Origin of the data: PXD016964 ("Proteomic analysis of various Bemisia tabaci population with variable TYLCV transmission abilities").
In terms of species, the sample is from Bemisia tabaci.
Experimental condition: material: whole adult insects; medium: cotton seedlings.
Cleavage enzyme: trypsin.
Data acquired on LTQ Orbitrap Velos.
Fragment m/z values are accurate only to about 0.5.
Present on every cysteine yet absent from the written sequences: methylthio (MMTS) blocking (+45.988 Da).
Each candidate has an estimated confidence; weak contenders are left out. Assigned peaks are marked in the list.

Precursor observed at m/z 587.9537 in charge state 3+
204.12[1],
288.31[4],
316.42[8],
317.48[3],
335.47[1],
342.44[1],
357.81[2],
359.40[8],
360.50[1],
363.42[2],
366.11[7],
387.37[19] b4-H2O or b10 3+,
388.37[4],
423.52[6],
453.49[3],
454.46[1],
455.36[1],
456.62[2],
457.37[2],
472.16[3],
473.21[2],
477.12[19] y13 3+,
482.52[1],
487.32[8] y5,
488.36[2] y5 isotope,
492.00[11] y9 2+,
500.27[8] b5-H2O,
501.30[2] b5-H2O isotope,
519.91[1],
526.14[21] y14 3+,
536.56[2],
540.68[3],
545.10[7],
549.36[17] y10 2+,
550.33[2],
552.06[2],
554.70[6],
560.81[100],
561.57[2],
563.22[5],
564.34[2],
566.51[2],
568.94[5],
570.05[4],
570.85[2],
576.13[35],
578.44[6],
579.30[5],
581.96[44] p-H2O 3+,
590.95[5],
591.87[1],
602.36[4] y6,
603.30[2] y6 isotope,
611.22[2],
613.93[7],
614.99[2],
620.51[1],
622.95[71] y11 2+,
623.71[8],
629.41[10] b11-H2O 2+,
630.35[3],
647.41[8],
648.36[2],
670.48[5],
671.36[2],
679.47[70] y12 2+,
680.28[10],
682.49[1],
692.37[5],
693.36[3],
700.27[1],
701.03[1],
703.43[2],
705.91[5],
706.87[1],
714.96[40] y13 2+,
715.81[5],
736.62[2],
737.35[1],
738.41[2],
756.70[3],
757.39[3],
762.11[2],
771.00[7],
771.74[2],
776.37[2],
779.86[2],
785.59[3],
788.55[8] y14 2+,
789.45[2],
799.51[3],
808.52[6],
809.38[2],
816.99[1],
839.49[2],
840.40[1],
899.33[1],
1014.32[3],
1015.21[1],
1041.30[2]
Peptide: EGFALM(ox)DHDKDGIIGK (99%)
Modified residues: oxidation on M6
Calculated mass: 1760.8403 Da
Matched intensity: 48%
Cleavages seen: 8 of 15
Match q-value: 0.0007
Organism: Bemisia tabaci
Precursor neutral mass: 1760.839 Da
Order taken from the database: E1-G2, H8-K10, G12-K16